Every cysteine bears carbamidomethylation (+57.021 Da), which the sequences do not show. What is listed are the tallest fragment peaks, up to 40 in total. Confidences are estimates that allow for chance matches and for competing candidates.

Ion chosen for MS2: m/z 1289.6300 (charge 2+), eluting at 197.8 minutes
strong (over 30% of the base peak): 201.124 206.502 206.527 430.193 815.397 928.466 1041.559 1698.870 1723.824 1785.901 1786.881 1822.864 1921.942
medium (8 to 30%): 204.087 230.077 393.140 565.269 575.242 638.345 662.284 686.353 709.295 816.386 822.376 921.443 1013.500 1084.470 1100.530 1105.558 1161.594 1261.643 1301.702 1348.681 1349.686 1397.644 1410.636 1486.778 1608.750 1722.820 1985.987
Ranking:
* SINDYSISPDGQFILLEYNYVK	very strong
Modifications: none | Molecular formula: C119H176N26O38 | Monoisotopic mass: 2577.2639 Da | Mass error: -7.1 ppm | Explained intensity: 44% | Cleavages seen: 11 of 21 | Observed mass: 2577.245 Da
Assignments: b2 201.12, ND internal 230.08, NDY internal 393.14, b4 430.19, b5-H2O 575.24, b6-H2O 662.28, y5 686.35, y6 815.40, y7 928.47, y8 1041.56, y10 1301.70, y12 1486.78, y14 1698.87, y15 1785.90, y17 1985.99

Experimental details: The analysed material came from Homo sapiens. Fragmentation type: HCD.